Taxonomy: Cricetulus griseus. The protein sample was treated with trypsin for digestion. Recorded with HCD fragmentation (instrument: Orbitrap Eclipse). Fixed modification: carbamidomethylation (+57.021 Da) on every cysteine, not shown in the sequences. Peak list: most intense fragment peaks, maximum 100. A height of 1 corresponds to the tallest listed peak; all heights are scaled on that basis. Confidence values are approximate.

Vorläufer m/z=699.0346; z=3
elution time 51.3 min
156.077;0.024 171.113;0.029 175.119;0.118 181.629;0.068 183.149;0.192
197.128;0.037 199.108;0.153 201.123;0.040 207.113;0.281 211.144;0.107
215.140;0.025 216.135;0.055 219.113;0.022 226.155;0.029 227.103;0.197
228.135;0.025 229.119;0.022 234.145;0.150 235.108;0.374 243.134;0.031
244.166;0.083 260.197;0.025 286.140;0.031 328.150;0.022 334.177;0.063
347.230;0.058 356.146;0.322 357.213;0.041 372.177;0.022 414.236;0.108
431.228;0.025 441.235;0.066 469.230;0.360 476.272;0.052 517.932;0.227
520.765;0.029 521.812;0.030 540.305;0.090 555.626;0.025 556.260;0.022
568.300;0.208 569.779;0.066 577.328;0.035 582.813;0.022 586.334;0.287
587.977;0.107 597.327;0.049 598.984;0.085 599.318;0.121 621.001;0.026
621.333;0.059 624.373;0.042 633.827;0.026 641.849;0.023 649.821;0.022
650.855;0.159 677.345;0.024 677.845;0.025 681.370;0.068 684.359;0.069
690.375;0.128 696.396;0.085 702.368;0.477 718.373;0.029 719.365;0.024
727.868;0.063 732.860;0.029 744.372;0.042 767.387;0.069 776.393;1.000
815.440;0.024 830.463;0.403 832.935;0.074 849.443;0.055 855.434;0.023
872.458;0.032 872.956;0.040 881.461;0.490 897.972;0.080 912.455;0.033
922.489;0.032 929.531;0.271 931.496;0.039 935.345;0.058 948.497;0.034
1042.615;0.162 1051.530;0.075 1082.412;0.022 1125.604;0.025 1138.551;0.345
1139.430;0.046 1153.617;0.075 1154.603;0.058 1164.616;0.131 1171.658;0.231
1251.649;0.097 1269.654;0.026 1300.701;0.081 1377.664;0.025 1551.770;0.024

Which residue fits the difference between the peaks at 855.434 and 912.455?
Delta = 57.021; match: glycine (G) (residue mass 57.021).

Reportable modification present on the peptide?
Nope.

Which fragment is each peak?
ion	m/z
y1+ +R	175.119
y6+	718.373
y7+ +H	855.434
y8+ +G	912.455
y10+ +PE	1138.551
y10++	569.779
y11++ +K	633.827
y12++ +S	677.345
y13++ +T	727.868
y14+ +P	1551.770
y14++	776.393
y15++ +L	832.935
y16++ +P	881.461
y16+++	587.977
y17+++ +V	621.001
b2+ +SF	235.108
b3+ +V	334.177
b4+ +P	431.228
y14-H2O++	767.387
y16-H2O++	872.458
y16-NH3++	872.956
y17-NH3++	922.489
a2+	207.113
internal-PTS	286.140
internal-PTSK	414.236
internal-PLPTSK	624.373
y12++ 13C	677.845

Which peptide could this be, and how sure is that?
SFVPLPTSKPEGHESLVDR
Match probability: 99%